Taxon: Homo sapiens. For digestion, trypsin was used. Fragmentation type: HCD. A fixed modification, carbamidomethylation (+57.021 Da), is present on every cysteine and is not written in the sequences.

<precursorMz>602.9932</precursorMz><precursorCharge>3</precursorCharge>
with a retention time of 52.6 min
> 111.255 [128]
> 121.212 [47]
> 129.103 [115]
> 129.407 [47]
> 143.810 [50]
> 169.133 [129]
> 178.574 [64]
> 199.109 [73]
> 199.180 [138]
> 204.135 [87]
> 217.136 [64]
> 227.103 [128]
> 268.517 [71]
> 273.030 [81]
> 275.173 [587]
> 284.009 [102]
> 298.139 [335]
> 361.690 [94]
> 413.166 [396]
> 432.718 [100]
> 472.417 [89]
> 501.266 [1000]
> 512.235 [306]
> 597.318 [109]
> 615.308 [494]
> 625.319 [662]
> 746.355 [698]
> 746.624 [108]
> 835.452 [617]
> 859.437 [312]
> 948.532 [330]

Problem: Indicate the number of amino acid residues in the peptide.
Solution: The peptide has 17 residues.

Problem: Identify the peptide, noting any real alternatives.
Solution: {"IPAEDVPLLLMNPEAGK": "99%"}

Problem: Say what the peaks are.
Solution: y2 204.135, y3 275.173, y5 501.266, y6 615.308, y7 746.355, y8 859.437, b6 625.319, b8 835.452, b9 948.532, y1-H2O 129.103, p-NH3+++ 597.318, int(PE-CO) 199.109, int(PE) 227.103, int(PAE) 298.139, int(PAED) 413.166, int(PAEDV) 512.235

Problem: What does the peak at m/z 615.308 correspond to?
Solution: m/z 615.308 is assigned as y6, that is, the last 6 residues (NPEAGK), charge 1+.

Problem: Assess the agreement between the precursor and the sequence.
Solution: Since the calculated m/z is 602.9939, the error works out to -1.1 ppm.

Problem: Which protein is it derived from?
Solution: DNA-directed RNA polymerase III subunit RPC1 (POLR3A, O14802), residues 230 to 246.

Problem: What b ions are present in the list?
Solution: b6, b8 and b9.